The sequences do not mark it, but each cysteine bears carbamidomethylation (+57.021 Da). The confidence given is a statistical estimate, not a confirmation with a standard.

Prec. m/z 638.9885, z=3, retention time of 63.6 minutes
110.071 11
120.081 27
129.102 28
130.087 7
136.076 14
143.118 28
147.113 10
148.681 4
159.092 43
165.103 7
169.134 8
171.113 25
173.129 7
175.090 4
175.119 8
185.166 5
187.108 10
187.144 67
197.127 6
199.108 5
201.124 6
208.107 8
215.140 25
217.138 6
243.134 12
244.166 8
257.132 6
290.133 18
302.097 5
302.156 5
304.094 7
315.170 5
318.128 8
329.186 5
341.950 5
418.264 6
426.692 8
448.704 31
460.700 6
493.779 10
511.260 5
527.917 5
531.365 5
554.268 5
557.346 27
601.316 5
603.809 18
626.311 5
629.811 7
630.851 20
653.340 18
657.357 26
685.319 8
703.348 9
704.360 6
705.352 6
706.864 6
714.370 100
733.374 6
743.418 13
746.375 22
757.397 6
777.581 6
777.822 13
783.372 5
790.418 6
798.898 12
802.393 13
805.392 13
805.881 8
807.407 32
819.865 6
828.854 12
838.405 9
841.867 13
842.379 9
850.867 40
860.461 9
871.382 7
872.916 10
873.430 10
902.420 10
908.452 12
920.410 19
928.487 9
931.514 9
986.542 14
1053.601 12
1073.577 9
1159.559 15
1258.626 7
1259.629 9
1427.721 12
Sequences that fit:
- VAMWPEQSDKWPVSVR (99%)
Mods: none
Elemental formula: C87H131N23O24S
Matched intensity: 32%
Backbone bonds with an ion: 10 of 15
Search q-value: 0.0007
Organism: Mus musculus
Specificity: one end was not made by the enzyme
Order not fixed by the main ion series: P5-E6, D9-K10, P12-V15
Annotated peaks:
| m/z | ion |
|---|---|
| 143.118 | a2 |
| 159.092 | immonium W |
| 171.113 | b2 |
| 175.119 | y1 |
| 302.156 | b3 |
| 493.779 | y8^2+ |
| 557.346 | y5 |
| 601.316 | y10^2+ |
| 685.319 | int PEQSDK |
| 705.352 | y12-H2O^2+ |
| 714.370 | y12^2+ |
| 743.418 | y6 |
| 798.898 | y13-NH3^2+ |
| 807.407 | y13^2+ |
| 842.379 | b7 |
| 872.916 | y14^2+ |
| 908.452 | y15^2+ |
| 986.542 | y8 |
| 1073.577 | y9 |
| 1427.721 | y12 |

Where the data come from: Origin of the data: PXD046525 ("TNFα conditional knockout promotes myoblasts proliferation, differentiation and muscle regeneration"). This one is from Mus musculus. The sample: material: primary myoblasts; genotype: floxed control (Tnf flox); time: 2 days differentiation; extract: cytoplasmic protein fraction. Protease: trypsin. Peptides were fragmented with HCD and the spectra were recorded on Orbitrap Exploris 480.